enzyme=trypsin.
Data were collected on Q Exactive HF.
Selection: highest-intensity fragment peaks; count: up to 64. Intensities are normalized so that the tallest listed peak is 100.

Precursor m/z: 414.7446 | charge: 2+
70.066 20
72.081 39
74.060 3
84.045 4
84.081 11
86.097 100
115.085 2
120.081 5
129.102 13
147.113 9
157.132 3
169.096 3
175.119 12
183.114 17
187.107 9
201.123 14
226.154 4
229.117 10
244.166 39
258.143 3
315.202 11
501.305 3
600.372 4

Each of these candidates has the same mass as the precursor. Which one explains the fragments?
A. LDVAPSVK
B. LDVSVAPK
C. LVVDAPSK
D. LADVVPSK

Answer B: LDVSVAPK. Matched b and y ion counts: 4 for A, 6 for B, 1 for C and 1 for D.

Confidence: confident
Peak assignments:
  70.07 imm. P
  72.08 imm. V
  84.08 imm. K-NH3
  86.10 imm. L/I
  129.10 y1-H2O
  147.11 y1
  169.10 int AP
  187.11 int VS
  201.12 a2
  226.15 y2-H2O
  229.12 b2
  244.17 y2
  258.14 int SVA
  315.20 y3
  501.31 y5
  600.37 y6